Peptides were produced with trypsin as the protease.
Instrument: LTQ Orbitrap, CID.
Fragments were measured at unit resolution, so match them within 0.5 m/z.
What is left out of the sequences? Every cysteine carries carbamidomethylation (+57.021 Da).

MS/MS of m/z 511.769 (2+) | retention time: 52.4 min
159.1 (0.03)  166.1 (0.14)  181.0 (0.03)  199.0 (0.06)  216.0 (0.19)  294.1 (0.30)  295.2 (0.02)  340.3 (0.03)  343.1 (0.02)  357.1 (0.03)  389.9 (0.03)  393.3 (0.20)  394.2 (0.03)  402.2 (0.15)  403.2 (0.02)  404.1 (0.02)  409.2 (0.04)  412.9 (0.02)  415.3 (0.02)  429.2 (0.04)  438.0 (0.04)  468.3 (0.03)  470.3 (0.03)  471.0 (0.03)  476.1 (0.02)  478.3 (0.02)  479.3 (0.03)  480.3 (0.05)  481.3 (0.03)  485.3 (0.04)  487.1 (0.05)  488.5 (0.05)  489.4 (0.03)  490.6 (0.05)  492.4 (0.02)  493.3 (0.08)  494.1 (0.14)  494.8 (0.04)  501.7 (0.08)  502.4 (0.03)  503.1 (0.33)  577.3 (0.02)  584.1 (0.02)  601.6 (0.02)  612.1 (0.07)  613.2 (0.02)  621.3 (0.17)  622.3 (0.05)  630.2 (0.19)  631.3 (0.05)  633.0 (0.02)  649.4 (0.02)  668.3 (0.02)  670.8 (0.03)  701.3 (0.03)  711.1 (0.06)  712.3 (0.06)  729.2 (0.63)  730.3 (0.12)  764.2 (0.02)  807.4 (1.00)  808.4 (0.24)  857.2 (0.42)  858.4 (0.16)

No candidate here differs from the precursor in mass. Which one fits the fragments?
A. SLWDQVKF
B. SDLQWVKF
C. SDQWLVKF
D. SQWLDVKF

Answer: D

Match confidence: confident, 99%
Assignments:
mz,ion
159.1,immonium W
166.1,y(1)
199.0,b(2)-NH3
216.0,b(2)
294.1,y(2)
393.3,y(3)
394.2,y(3) isotope
402.2,b(3)
403.2,b(3) isotope
503.1,prec-H2O 2+
612.1,b(5)-H2O
621.3,y(5)
622.3,y(5) isotope
630.2,b(5)
631.3,b(5) isotope
729.2,b(6)
730.3,b(6) isotope
807.4,y(6)
808.4,y(6) isotope
857.2,b(7)
858.4,b(7) isotope